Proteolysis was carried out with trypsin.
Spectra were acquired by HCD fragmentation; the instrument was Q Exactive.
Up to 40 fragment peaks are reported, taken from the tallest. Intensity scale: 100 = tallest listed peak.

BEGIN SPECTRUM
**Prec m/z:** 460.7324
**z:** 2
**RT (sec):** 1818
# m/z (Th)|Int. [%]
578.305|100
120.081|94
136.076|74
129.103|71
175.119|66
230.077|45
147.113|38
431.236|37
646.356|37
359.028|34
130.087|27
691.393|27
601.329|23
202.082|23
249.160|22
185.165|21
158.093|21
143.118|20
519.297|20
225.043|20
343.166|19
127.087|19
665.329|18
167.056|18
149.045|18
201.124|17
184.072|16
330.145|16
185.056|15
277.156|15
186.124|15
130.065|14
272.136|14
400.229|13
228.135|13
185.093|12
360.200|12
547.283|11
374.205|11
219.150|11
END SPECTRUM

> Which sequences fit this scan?
NDIFAANR
P(correct): 0.99

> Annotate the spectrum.
175.119 y1 | 360.200 y3 | 431.236 y4 | 578.305 y5 | 691.393 y6 | 230.077 b2 | 343.166 b3 | 158.093 y1-NH3 | 272.136 y2-NH3 | 202.082 a2 | 120.081 F immonium

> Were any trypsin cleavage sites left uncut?
No site was missed.

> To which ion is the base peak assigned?
Assignment for m/z 578.305: y5, i.e. the last 5 residues (FAANR), charge 1+.